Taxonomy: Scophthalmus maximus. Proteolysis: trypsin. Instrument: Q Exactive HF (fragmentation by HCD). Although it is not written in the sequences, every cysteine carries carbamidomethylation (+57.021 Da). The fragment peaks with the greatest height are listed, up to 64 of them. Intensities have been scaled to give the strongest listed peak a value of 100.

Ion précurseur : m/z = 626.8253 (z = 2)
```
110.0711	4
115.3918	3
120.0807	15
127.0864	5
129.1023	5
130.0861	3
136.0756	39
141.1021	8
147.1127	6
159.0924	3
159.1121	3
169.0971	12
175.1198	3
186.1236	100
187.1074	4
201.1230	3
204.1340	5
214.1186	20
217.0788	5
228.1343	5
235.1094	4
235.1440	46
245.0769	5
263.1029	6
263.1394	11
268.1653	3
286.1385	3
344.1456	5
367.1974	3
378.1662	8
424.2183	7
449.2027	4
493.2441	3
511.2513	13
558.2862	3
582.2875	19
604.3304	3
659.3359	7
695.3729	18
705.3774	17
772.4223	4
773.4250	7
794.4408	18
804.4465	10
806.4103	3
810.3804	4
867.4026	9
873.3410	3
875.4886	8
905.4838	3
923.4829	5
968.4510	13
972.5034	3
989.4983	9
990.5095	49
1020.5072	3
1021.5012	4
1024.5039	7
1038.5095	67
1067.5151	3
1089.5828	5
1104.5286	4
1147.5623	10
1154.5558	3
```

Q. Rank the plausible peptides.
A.
#1 YVDAVTDQTIK	99%

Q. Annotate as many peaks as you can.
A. y(1)-H2O+ (129.10), y(1)-NH3+ (130.09), imm(Y) (136.08), y(1)+ (147.11), a(2)+ (235.14), b(2)+ (263.14), internal VDA (286.14), b(3)+ (378.17), b(4)+ (449.20), y(5)+ (604.33), y(6)+ (705.38), y(7)+ (804.45), y(8)+ (875.49), y(9)-H2O+ (972.50), y(9)+ (990.51), y(10)+ (1089.58)
Probably mixed in: VSVTGGPYCVSK, charge 2, m/z 627.31; its peaks: b(2)+ (187.11), y(4)+ (493.24), y(7)+ (810.38), y(8)+ (867.40), y(9)+ (968.45), y(10)+ (1067.52), y(11)+ (1154.56)